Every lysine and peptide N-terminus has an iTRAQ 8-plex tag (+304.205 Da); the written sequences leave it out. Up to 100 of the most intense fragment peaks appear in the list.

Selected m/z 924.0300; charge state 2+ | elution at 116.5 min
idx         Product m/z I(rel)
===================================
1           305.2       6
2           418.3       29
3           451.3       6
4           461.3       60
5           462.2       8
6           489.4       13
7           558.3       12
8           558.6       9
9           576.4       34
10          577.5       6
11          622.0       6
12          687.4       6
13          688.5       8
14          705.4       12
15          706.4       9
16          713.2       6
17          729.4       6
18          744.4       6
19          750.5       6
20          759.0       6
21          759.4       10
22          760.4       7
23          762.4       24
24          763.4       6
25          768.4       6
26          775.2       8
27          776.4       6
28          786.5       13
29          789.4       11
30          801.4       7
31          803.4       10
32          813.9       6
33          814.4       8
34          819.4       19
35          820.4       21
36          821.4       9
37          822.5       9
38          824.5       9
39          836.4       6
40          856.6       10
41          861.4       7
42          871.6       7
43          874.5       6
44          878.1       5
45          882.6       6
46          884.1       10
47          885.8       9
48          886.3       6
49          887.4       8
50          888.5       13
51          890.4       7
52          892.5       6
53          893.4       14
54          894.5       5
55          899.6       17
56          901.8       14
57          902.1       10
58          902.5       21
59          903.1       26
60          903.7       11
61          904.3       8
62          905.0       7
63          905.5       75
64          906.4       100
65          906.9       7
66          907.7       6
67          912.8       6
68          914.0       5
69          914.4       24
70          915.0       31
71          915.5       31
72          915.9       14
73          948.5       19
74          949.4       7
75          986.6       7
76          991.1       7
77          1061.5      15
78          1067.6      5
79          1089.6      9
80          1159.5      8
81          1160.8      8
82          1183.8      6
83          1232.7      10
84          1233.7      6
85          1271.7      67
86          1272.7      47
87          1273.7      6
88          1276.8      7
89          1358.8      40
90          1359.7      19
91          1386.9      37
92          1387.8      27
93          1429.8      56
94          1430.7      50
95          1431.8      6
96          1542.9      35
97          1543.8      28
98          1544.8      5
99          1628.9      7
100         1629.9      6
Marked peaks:
m/z 461.3: y(4)
m/z 762.4: y(7) +SVD
m/z 861.4: y(8) +V
m/z 948.5: y(9) +S
m/z 1061.5: y(10) +L
m/z 1271.7: y(12) +PL
m/z 1358.8: y(13) +S
m/z 1429.8: y(14) +A
m/z 418.3: b(1) +L
m/z 489.4: b(2) +A
m/z 786.5: b(5) +SPL
m/z 899.6: b(6) +L
m/z 986.6: b(7) +S
m/z 1386.9: b(11)
m/z 744.4: y(7)-H2O
m/z 768.4: b(5)-H2O
m/z 882.6: b(6)-NH3
m/z 1067.6: b(8)-H2O
m/z 871.6: a(6)
m/z 558.3: y(5)-H2O or b(3)-H2O
m/z 576.4: b(3) or y(5)
m/z 915.0: precursor-H2O++
m/z 462.2: y(4) M+1
m/z 763.4: y(7) M+1
m/z 949.4: y(9) M+1
m/z 1272.7: y(12) M+1
m/z 1359.7: y(13) M+1
m/z 1387.8: b(11) M+1
m/z 1430.7: y(14) M+1
Putative peptide: LASPLLSVSVDGTQR (prob. 99%)
Elemental formula: C73[13C]7H139N22[15N]O26
Calculated mass: 1846.0467 Da
Mass error: -0.7 ppm
Backbone bonds with an ion: 8 of 14
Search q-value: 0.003
From protein: Propionyl-CoA carboxylase alpha chain, mitochondrial (PCCA, P05165)
Position in protein: 598-612
Organism: Homo sapiens
Neutral mass: 1846.045 Da
Cleavage: one end was not made by the enzyme
Order taken from the database: P4-L5, S9-D11, G12-R15

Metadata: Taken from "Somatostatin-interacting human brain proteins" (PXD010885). Organism of origin: Homo sapiens. The sample: material: brain frontal lobe extract; clinical group: non-dementia postmortem; extract: streptavidin affinity capture eluate with biotinylated somatostatin peptide baits; mixed baits: SST28, SST14, SST14Δ7–10 control. Digestion of the proteins employed trypsin. These are CID spectra acquired on Orbitrap Fusion ETD. Fragment tolerance: 0.5 m/z.